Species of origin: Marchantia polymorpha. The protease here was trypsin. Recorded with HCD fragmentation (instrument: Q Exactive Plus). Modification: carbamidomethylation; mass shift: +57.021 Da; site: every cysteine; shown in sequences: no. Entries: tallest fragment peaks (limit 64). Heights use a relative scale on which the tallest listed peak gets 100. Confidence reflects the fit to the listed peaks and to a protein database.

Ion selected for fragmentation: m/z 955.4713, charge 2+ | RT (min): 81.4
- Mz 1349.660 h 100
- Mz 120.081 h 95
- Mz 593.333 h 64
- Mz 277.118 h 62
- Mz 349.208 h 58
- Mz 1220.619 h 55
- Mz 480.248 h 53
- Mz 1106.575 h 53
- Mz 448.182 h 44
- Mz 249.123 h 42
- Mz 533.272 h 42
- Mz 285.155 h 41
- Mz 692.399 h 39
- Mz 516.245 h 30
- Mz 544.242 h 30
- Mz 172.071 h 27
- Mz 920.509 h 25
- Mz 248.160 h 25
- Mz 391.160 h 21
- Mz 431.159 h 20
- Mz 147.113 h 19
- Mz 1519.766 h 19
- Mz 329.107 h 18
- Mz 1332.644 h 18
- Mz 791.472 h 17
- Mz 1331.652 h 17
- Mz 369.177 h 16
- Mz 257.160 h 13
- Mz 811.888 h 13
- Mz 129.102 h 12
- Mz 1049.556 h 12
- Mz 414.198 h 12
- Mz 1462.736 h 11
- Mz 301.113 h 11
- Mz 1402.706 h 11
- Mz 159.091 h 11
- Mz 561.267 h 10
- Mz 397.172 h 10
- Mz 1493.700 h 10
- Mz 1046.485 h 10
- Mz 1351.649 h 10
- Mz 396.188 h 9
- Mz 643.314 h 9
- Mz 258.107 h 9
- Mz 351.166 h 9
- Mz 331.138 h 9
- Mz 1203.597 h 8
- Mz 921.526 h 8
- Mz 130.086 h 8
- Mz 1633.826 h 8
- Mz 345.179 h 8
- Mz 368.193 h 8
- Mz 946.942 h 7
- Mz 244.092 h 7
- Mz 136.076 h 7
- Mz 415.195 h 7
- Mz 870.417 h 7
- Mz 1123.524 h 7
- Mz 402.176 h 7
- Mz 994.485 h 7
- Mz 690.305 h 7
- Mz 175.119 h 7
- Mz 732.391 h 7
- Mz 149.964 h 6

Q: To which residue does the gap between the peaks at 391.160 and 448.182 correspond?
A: For a gap of 57.022, the match is glycine (G), with residue mass 57.021.

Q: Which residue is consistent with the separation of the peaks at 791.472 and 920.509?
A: Measured gap 129.037 versus residue mass 129.043: a match to glutamate (E).

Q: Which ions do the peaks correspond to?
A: 147.113 = y1+; 248.160 = y2+; 349.208 = y3+; 480.248 = y4+; 593.333 = y5+; 692.399 = y6+; 791.472 = y7+; 920.509 = y8+; 1049.556 = y9+; 1106.575 = y10+; 1220.619 = y11+; 1349.660 = y12+; 1462.736 = y13+; 1519.766 = y14+; 277.118 = b2+; 391.160 = b3+; 448.182 = b4+; 561.267 = b5+; 690.305 = b6+; 129.102 = y1-H2O+; 130.086 = y1-NH3+; 1203.597 = y11-NH3+; 1331.652 = y12-H2O+; 1332.644 = y12-NH3+; 431.159 = b4-NH3+; 544.242 = b5-NH3+; 249.123 = a2+; 533.272 = a5+; 946.942 = parent-NH3++; 172.071 = NG internal; 244.092 = EN internal; 285.155 = NGI internal; 301.113 = ENG internal; 414.198 = ENGI internal; 120.081 = F immonium

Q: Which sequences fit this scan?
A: FENGIENGEEVVLMTTK
Estimated confidence: very likely

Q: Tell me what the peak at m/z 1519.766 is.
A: m/z 1519.766, ion y14+, the last 14 residues (GIENGEEVVLMTTK), charge 1+.

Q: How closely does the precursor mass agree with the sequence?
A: The calculated value is m/z 955.4642, and the resulting error is +7.4 ppm.

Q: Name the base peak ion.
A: The signal at m/z 1349.660 is annotated y12+: the last 12 residues (ENGEEVVLMTTK), charge 1+.